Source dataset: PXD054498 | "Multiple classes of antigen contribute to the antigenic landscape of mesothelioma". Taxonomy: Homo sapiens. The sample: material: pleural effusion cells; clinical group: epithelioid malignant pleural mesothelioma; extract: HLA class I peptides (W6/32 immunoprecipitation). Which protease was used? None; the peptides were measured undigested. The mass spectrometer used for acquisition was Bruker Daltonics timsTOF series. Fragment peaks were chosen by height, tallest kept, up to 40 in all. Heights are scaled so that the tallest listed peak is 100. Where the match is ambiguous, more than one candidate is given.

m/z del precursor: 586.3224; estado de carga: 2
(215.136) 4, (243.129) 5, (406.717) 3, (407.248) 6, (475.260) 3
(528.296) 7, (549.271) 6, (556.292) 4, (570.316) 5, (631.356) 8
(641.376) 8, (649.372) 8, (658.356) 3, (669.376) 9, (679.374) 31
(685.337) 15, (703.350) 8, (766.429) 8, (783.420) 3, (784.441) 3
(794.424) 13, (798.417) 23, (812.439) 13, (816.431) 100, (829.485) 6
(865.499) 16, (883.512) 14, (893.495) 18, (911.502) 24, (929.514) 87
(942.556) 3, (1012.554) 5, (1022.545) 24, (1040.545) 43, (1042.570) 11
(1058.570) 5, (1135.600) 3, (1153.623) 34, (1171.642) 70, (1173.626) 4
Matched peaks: y5 at 679.37, y6 +H at 816.43, y7 +I at 929.51, b2 +EL at 243.13, b5 +IHR at 649.37, b6 +Y at 812.44, b6^2 at 406.72, b7 +V at 911.50, b8 +E at 1040.55, y6-H2O at 798.42, b4-H2O at 475.26, b5-H2O at 631.36, b6-H2O at 794.42, b7-H2O at 893.50, b8-H2O at 1022.55, a2 at 215.14, a6 at 784.44, a7 at 883.51, a8 at 1012.55, precursor at 1171.64, int IHR at 407.25, int HRYV at 556.29, int IHRY at 570.32
Suggested sequence: ELIHRYVEL
Probability correct: 0.50
Alternatives: EIIHRYVEL (prob. 0.50)
Precursor neutral mass: 1170.630 Da